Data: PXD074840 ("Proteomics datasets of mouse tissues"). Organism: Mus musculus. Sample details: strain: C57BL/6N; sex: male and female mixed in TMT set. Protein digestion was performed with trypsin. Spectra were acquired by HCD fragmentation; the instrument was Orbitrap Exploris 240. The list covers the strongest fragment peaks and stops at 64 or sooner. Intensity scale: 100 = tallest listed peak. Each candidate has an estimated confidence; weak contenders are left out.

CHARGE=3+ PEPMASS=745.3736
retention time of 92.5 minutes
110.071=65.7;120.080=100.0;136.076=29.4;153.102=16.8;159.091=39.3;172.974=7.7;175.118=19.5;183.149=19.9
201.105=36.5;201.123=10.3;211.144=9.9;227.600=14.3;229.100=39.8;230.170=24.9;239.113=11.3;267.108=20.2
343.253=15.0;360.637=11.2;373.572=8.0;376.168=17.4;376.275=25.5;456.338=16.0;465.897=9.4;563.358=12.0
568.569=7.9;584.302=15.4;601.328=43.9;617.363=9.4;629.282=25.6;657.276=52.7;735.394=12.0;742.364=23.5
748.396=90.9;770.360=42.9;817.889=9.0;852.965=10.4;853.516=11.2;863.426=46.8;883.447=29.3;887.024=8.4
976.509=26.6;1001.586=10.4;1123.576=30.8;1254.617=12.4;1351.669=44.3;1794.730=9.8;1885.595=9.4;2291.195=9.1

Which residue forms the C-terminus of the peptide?
R (arginine).

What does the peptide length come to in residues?
18 residues long.

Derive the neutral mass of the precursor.
In daltons, 2233.099, from (m/z − 1.00728) × 3.

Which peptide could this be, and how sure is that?
* HEFGWIIPMFLDFPLSER (firm, 99%)

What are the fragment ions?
[(175.118, "y1"), (601.328, "y5"), (748.396, "y6"), (863.426, "y7"), (976.509, "y8"), (1123.576, "y9"), (1254.617, "y10"), (1351.669, "y11"), (267.108, "b2"), (657.276, "b5"), (770.360, "b6"), (883.447, "b7"), (584.302, "y5-NH3"), (239.113, "a2"), (629.282, "a5"), (742.364, "a6"), (183.149, "int. IP-CO"), (201.105, "int. PM-CO"), (201.123, "int. LS"), (211.144, "int. IP"), (229.100, "int. PM"), (376.168, "int. PMF"), (110.071, "imm. H"), (120.080, "imm. F"), (159.091, "imm. W")]

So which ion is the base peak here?
It is imm. F at m/z 120.080: the immonium ion of phenylalanine.